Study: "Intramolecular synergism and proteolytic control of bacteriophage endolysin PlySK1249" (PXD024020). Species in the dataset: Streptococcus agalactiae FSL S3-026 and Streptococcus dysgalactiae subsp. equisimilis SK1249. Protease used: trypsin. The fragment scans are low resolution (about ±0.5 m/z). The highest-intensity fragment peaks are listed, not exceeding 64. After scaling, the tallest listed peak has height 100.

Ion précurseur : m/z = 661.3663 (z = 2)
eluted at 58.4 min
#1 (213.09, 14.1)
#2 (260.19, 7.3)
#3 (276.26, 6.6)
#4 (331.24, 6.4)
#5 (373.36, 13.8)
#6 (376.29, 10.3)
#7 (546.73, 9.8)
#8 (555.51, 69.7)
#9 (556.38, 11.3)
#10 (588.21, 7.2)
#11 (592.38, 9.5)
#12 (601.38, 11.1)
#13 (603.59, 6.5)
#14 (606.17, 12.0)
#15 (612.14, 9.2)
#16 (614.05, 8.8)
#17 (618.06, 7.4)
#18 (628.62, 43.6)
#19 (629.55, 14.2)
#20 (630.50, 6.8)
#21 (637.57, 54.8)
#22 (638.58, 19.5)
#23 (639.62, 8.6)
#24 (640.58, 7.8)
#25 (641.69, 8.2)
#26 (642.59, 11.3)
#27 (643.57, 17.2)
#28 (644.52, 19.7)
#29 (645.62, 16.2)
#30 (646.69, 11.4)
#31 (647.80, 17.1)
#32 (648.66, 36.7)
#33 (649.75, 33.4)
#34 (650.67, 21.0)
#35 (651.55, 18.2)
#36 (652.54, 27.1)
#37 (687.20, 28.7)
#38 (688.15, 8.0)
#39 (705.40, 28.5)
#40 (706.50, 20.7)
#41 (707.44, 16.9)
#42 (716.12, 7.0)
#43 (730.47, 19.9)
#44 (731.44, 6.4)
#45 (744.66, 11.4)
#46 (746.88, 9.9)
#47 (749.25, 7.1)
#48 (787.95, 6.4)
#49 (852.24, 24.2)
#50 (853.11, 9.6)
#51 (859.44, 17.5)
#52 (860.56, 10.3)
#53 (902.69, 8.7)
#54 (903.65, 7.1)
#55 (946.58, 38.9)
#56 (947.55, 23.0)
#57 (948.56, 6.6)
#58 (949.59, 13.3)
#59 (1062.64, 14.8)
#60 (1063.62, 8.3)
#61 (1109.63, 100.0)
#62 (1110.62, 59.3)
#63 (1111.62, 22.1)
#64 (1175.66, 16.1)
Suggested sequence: VLYSEEDIILK (0.99)
Modified residues: none
Precursor error: +0.3 ppm
Intensity explained: 43%
Protein: Hypoxanthine-guanine phosphoribosyltransferase (hpt, Q8E7Y1)
Taxon: Streptococcus agalactiae
Order not fixed by the main ion series: D7-I8
Fragment annotation: 1109.63 y9, 555.51 y9^2, 1110.62 y9 13C, 946.58 y8, 652.54 parent-18^2, 947.55 y8 13C, 730.47 y6, 859.44 y7, 1175.66 b10, 1062.64 b9, 213.09 b2, 373.36 y3, 949.59 b8, 601.38 y5, 376.29 b3, 860.56 y7 13C, 592.38 b5, 612.14 y10^2, 1063.62 b9 13C, 260.19 y2, 731.44 y6 13C